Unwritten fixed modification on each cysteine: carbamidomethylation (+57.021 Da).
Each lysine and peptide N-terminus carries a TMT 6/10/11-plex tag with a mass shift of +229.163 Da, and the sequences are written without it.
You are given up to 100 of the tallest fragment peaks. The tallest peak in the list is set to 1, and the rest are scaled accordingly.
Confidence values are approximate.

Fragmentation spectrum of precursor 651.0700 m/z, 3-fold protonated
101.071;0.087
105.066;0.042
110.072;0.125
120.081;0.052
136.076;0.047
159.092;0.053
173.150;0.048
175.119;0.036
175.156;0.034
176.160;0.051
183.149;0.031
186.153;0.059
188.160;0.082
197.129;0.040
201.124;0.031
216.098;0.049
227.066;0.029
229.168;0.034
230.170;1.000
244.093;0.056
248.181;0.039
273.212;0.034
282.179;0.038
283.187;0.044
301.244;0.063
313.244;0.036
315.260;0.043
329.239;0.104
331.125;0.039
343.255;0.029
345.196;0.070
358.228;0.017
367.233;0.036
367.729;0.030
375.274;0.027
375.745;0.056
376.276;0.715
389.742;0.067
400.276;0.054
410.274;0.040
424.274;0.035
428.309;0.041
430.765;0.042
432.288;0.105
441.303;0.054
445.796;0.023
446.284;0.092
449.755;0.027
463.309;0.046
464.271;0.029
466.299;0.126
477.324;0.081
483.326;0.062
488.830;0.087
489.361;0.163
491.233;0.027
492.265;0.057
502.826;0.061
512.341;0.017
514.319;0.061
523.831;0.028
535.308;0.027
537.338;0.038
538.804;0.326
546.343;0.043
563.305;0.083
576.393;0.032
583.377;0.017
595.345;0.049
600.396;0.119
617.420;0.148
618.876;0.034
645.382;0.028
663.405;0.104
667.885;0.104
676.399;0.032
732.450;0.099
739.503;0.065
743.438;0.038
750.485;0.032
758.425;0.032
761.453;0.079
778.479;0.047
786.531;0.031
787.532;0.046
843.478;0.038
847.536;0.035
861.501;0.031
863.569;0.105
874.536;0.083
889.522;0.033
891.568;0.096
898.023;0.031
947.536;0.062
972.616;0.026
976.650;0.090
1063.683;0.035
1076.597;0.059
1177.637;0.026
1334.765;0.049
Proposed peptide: PRPPTLLSQDQIK
Confidence: 90%
Mods: only the fixed ones; Theoretical neutral mass: 1950.1668 Da; Mass error: +10.9 ppm; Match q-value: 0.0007; Protein: Eukaryotic translation initiation factor 3 subunit B (Eif3b, Q8JZQ9); Position in protein: 695-707; Taxon: Mus musculus; Neutral mass: 1950.188 Da
Assigned peaks: 101.071 immonium Q, 230.170 intact tag, 282.179 b3-NH3²⁺, 331.125 SQD internal, 376.276 y1, 389.742 b5²⁺, 446.284 b6²⁺, 466.299 b2-NH3, 483.326 b2, 489.361 y2, 502.826 b7²⁺, 537.338 b8-H2O²⁺, 546.343 b8²⁺, 600.396 y3-NH3, 617.420 y3, 645.382 precursor-NH3³⁺, 667.885 b10²⁺, 732.450 y4, 750.485 a5, 761.453 b5-NH3, 778.479 b5, 843.478 y5-NH3, 863.569 a6, 874.536 b6-NH3, 891.568 b6, 947.536 y6, 1334.765 b10

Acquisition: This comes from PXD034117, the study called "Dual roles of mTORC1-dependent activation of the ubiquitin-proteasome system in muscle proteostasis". Sample: Mus musculus. Recorded for this sample: material: skeletal muscle. Proteolysis: trypsin. Run on Q Exactive HF.